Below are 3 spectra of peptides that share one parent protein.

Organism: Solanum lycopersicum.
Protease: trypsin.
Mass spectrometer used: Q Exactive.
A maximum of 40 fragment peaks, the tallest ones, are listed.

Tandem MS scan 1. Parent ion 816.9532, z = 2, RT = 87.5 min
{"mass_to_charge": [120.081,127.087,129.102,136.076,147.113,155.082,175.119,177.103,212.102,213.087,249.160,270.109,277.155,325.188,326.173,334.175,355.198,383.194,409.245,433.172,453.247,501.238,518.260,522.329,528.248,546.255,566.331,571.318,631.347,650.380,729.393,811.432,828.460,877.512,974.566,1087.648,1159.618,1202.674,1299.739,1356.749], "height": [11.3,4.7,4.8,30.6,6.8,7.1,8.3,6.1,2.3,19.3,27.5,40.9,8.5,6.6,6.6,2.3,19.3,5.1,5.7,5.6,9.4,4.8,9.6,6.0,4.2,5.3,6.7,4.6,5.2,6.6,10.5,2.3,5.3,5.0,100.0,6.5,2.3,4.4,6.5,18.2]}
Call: IYGPDIPNLQLYVK
Assignment confidence: very strong
Annotated peaks: 127.087 = internal GP-CO, 129.102 = y1-H2O, 136.076 = imm(Y), 147.113 = y1, 155.082 = internal GP, 212.102 = internal PN, 213.087 = internal PD, 249.160 = a2, 270.109 = internal GPD, 277.155 = b2, 325.188 = internal IPN, 326.173 = internal PDI, 334.175 = b3, 383.194 = internal GPDI, 409.245 = y3, 433.172 = internal YGPD, 453.247 = internal PNLQ, 518.260 = a5, 522.329 = y4, 528.248 = b5-H2O, 546.255 = b5, 566.331 = internal PNLQL, 650.380 = y5, 729.393 = internal PNLQLY, 877.512 = y7, 974.566 = y8, 1087.648 = y9, 1202.674 = y10, 1299.739 = y11, 1356.749 = y12

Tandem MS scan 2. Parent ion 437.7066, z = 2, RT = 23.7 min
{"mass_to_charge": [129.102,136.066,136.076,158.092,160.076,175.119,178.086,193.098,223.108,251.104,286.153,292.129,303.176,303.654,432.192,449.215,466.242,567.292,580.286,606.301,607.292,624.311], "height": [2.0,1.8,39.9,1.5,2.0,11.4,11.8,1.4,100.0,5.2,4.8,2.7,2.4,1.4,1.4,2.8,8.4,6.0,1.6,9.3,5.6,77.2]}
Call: SYGTYQR
Assignment confidence: very strong
Annotated peaks: 136.076 = imm(Y), 158.092 = y1-NH3, 175.119 = y1, 223.108 = a2, 251.104 = b2, 286.153 = y2-NH3, 292.129 = internal YQ, 303.176 = y2, 303.654 = y5-H2O^2, 449.215 = y3-NH3, 466.242 = y3, 567.292 = y4, 606.301 = y5-H2O, 624.311 = y5

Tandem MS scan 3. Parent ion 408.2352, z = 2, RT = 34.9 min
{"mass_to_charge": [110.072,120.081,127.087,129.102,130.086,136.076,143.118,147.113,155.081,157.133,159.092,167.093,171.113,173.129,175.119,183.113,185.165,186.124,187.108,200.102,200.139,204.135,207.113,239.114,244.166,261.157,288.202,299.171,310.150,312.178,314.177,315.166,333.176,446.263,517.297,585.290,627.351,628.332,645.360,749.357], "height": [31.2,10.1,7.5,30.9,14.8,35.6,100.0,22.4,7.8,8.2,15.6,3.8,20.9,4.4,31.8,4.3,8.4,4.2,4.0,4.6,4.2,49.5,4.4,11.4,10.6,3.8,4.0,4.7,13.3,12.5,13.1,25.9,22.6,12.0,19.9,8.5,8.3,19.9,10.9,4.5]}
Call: GLQAIEGK
Assignment confidence: very strong
Annotated peaks: 129.102 = y1-H2O, 130.086 = y1-NH3, 143.118 = a2, 147.113 = y1, 171.113 = b2, 186.124 = y2-H2O, 187.108 = y2-NH3, 200.102 = internal QA, 204.135 = y2, 299.171 = b3, 314.177 = y6-H2O^2, 315.166 = y3-H2O, 333.176 = y3, 446.263 = y4, 517.297 = y5, 627.351 = y6-H2O, 628.332 = y6-NH3, 645.360 = y6

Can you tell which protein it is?
Alpha-glucosidase (LOC101256971, A0A3Q7GFG8).

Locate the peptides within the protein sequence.
IYGPDIPNLQLYVK (60-73), SYGTYQR (387-393), GLQAIEGK (543-550).

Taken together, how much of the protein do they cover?
Out of 928 residues, 29; that is 3%.